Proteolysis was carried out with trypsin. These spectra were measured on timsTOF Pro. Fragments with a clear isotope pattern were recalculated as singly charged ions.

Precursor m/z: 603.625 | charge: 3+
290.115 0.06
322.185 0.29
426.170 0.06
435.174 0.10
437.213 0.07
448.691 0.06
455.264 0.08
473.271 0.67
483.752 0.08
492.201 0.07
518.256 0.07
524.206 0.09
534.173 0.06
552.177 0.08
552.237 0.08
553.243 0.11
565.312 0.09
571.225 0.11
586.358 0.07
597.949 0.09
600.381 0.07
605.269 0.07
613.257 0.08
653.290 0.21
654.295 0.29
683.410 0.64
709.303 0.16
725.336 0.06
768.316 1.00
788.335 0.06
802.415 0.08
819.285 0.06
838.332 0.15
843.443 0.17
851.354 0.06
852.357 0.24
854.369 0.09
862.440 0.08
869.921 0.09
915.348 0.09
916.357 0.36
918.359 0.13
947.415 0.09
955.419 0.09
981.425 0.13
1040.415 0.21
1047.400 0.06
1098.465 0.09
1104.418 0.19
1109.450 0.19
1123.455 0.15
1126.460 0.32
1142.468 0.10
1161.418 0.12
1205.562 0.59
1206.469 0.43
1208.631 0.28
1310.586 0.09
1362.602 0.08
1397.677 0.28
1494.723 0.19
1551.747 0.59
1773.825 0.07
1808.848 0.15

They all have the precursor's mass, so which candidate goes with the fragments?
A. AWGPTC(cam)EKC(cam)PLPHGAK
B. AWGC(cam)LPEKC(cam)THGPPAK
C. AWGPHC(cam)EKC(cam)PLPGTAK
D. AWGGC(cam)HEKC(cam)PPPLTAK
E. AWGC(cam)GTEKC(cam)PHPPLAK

C.

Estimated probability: 99%
Interpreted peaks: [(455.264, "y5-H2O"), (473.271, "y5"), (586.358, "y6"), (597.949, "prec-NH3+++"), (683.410, "y7"), (838.332, "b7"), (843.443, "y8"), (1098.465, "a9"), (1126.460, "b9"), (1397.677, "y12"), (1494.723, "y13"), (1551.747, "y14")]